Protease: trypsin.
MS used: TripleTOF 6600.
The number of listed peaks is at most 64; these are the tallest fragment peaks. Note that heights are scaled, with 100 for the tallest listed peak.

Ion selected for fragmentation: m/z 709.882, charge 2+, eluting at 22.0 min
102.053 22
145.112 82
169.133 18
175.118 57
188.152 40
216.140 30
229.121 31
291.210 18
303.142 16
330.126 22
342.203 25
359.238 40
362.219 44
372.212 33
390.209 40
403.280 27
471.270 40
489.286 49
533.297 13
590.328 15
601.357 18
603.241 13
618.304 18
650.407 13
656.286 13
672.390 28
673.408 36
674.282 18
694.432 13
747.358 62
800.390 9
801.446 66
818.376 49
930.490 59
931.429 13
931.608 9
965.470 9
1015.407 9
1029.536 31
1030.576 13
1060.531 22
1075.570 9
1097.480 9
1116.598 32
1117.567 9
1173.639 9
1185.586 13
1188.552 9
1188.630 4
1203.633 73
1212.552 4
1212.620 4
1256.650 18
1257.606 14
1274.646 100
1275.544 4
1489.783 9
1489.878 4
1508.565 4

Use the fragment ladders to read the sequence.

Precursor neutral mass is 1417.749 Da (m/z 709.882, charge state 2+).

From a start of water plus a proton (19.018), the y ions read from the C-terminal end:
y1 175.118: +156.100 = R
y3 359.238: +184.120 = a gap that may be A + L/I (this step gives no order)
y5 601.357: +242.119 = a gap that may be E + L/I, or N + Q (this step gives no order)
y6 672.390: +71.033 = A
y7 801.446: +129.056 = E
y8 930.490: +129.044 = E
y10 1116.598: +186.108 = a gap that may be S + V (this step gives no order)
y11 1203.633: +87.035 = S
Final y -> MH+: 215.12 = A with the terminal +144.10

b-ion ladder, read starting at the N-terminus, from a single proton (1.007):
b1 216.140: +215.133 = A with the terminal +144.10
b3 390.209: +174.069 = tentatively S + S
b4 489.286: +99.077 = V
b6 747.358: +258.072 = tentatively E + E
b7 818.376: +71.018 = A

Joining the ladders at b 390.209 and y 1116.598: 87.04 = S

Combined: [iTRAQ4plex]-ASSVEEA<gap 242.119><gap 184.120>R. These steps give only the mass of each gap.

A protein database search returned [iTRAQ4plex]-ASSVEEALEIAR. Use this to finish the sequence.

The gap of 242.119 is LE, calculated 242.127.
The gap of 184.120 is IA, calculated 184.121.
Whole peptide: calculated 1417.753 Da, measured 1417.749.

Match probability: 0.99
Peak labels:
y1+	175.118
y3+	359.238
y5+	601.357
y6+	672.390
y7+	801.446
y8+	930.490
y9+	1029.536
y10+	1116.598
y11+	1203.633
b1+	216.140
b3+	390.209
b4+	489.286
b5+	618.304
b6+	747.358
b7+	818.376
b9+	1060.531
b10+	1173.639
y2-NH3+	229.121
y3-NH3+	342.203
y11-H2O+	1185.586
b3-H2O+	372.212
b4-H2O+	471.270
b7-H2O+	800.390
a1+	188.152
a3+	362.219
a5+	590.328
int. EEA	330.126
imm. E	102.053
tag ion	145.112